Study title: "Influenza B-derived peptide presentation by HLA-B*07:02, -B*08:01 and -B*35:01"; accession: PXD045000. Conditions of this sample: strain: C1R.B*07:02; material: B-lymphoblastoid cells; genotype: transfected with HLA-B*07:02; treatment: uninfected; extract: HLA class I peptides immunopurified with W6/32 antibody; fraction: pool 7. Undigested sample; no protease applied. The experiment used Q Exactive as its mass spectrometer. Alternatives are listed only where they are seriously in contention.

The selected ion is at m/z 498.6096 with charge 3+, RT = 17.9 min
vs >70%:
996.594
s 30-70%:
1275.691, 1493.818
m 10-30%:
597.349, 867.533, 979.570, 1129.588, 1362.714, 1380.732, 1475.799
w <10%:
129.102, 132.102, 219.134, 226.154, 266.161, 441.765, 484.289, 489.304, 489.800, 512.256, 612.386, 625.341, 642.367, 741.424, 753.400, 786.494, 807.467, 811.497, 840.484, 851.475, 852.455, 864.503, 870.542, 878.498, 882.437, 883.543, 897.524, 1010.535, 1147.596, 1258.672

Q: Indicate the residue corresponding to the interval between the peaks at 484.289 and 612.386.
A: gap=128.097; residue=lysine (K); residue mass=128.095

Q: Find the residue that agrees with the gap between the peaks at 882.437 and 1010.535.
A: Gap: 128.098 | Match: lysine (K) | Residue mass: 128.095

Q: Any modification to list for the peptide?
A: No, there is none to report.

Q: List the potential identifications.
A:
1. SPRNGLQEKHKSL 0.99

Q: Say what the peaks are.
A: 132.102 = y1; 219.134 = y2; 484.289 = y4; 512.256 = b5; 597.349 = a6; 612.386 = y5; 625.341 = b6; 741.424 = y6; 753.400 = b7; 851.475 = y7-H2O; 852.455 = y7-NH3; 882.437 = b8; 1010.535 = b9; 1129.588 = b10-H2O; 1147.596 = b10; 1258.672 = b11-NH3; 1275.691 = b11; 1362.714 = b12; 1493.818 = precursor

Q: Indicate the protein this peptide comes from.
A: Enhancer of mRNA-decapping protein 4 (EDC4, Q6P2E9), residues 844 to 856.

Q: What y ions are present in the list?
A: y1, y2, y4, y5 and y6.